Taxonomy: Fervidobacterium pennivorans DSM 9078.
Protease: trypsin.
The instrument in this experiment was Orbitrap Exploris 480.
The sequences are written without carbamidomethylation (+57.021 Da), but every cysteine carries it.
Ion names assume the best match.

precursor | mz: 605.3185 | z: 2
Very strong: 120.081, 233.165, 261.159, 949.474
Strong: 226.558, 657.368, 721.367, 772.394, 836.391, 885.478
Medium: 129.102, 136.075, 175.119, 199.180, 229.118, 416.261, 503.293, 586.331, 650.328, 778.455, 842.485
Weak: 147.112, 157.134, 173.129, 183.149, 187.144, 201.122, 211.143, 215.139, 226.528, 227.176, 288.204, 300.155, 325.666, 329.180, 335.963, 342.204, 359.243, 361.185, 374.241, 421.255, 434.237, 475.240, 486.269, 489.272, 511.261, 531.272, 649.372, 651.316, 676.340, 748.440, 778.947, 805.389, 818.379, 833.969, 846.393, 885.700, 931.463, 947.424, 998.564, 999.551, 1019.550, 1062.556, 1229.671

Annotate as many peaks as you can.
175.119 (y1 +R); 288.204 (y2 +I); 359.243 (y3 +A); 416.261 (y4 +G); 503.293 (y5 +S); 650.328 (y6 +M(ox)); 325.666 (y6²⁺); 721.367 (y7 +A); 361.185 (y7²⁺); 836.391 (y8 +D); 949.474 (y9 +L); 475.240 (y9²⁺); 1062.556 (y10 +L); 261.159 (b2 +FL); 374.241 (b3 +L); 489.272 (b4 +D); 486.269 (y5-NH3); 586.331 (y6-CH4SO); 657.368 (y7-CH4SO); 772.394 (y8-CH4SO); 818.379 (y8-H2O); 885.478 (y9-CH4SO); 931.463 (y9-H2O); 998.564 (y10-CH4SO); 233.165 (a2); 199.180 (LL-CO internal); 201.122 (LD-CO internal); 227.176 (LL internal); 229.118 (LD internal); 300.155 (LDA internal); 329.180 (SGAI internal); 342.204 (LLD internal); 120.081 (imm. F)

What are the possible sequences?
FLLDAM(ox)SGAIR (99%)

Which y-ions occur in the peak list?
y1, y2, y3, y4, y5, y6, y7, y8, y9 and y10.

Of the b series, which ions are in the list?
b2, b3 and b4.

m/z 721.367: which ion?
m/z 721.367 represents y7, namely the last 7 residues (AMSGAIR), charge 1+.

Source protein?
Protein translocase subunit SecD (secD, H9UE72), residues 456 to 466.